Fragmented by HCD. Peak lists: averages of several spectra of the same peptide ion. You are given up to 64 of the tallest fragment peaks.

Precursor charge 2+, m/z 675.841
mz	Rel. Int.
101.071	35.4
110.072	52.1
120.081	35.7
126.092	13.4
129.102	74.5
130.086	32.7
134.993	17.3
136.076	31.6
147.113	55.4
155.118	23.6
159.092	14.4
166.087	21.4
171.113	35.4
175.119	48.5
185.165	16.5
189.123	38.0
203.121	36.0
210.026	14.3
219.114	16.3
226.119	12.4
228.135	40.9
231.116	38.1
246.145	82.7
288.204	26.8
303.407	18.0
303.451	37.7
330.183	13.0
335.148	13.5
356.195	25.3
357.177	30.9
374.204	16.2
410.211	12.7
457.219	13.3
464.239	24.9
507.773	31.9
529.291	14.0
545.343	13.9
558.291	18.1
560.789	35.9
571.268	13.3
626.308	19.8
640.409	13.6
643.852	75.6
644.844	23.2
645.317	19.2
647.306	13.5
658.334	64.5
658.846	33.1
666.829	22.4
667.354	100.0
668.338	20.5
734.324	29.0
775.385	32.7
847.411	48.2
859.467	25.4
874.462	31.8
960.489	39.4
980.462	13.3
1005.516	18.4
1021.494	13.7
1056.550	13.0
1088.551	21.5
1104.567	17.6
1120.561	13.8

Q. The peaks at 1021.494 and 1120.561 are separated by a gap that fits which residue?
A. Gap: 99.067 | Match: valine (V) | Residue mass: 99.068

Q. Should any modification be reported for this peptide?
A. Yes. On the peptide: oxidation on M4.

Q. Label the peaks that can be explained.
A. 175.119 [y1], 203.121 [a2], 231.116 [b2], 288.204 [y2], 330.183 [b3], 545.343 [y4], 560.789 [y9(2+)], 626.308 [y10(2+)], 666.829 [precursor-H2O(2+)], 775.385 [y6], 874.462 [y7], 1021.494 [y8], 1120.561 [y9]

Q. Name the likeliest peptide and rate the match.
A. VMVM(+15.99)VDDKELR - confident

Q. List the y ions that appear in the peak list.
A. y1, y2, y4, y6, y7, y8, y9 and y10.